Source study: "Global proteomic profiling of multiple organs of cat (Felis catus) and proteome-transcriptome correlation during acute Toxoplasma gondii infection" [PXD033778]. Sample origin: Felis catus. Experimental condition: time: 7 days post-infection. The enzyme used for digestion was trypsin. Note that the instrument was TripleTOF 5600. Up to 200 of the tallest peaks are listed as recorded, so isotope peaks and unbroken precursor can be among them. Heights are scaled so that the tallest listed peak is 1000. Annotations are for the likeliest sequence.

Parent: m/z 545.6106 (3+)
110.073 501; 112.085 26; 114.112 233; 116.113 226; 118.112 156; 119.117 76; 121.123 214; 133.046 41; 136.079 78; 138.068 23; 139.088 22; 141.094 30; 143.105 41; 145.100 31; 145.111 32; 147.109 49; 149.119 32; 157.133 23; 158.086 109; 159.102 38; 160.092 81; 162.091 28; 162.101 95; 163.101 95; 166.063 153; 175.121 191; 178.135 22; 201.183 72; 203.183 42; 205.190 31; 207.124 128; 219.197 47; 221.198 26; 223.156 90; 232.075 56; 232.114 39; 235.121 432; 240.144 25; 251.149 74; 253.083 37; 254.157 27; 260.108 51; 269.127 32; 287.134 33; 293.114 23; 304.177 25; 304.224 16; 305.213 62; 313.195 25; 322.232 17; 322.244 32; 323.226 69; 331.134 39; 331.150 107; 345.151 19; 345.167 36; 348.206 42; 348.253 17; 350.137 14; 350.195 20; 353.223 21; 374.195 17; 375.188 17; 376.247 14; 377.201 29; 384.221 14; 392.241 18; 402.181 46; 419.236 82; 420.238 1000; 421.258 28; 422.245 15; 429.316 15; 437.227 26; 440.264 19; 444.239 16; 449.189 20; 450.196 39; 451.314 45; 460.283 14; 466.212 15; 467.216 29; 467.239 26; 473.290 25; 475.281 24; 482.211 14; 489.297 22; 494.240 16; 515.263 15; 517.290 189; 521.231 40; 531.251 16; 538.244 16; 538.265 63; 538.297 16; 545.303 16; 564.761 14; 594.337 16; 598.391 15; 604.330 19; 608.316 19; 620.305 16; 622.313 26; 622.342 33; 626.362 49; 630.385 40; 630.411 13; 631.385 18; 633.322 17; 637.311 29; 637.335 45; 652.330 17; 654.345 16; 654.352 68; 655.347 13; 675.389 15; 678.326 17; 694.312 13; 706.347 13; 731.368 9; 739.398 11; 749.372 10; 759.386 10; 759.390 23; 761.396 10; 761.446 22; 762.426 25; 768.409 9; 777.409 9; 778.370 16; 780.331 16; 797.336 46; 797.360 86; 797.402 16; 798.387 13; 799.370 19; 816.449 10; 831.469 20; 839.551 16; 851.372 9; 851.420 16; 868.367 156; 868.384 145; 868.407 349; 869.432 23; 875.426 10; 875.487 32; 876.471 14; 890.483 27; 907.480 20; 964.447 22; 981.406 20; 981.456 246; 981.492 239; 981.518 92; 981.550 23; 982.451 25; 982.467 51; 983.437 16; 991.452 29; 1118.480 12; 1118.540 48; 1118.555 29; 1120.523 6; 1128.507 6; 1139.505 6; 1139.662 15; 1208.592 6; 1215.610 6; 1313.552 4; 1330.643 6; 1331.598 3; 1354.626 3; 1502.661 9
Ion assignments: immonium H = 110.073; tag reporter = 114.112; tag reporter = 116.113; tag reporter = 118.112; tag reporter = 119.117; y1 = 175.121; int. PH-28 = 207.124; int. HL-28 = 223.156; int. AC(cam) = 232.075; int. C(cam)V-28 = 232.114; int. PH = 235.121; int. HL = 251.149; int. C(cam)V = 260.108; y2-17 = 287.134; int. YE = 293.114; whole tag = 305.213; int. PHL = 348.206; b4^2 = 384.221; a1 = 392.241; int. AC(cam)VA = 402.181; b1 = 420.238; y3-17 = 450.196; y3 = 467.216; a2 = 489.297; b2 = 517.290; y4-17 = 521.231; y4 = 538.265; y5-17 = 620.305; a3 = 626.362; y5 = 637.335; b3 = 654.352; y6-17 = 780.331; y6 = 797.360; y7-17 = 851.372; y7 = 868.407; y8-17 = 964.447; y8 = 981.492; y9 = 1118.540; y10 = 1215.610
Best candidate: (itraq8)-DPHLAC(cam)VAYER (near certain, 99%)
Modifications: an iTRAQ 8-plex tag on the N-terminus and carbamidomethylation on C6
Chemical formula: C64[13C]7H111N20[15N]O21S
Monoisotopic mass: 1633.8189 Da
Bond coverage: 9 of 10
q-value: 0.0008
Measured neutral mass: 1633.810 Da
Stretches of unproven order: Y9-E10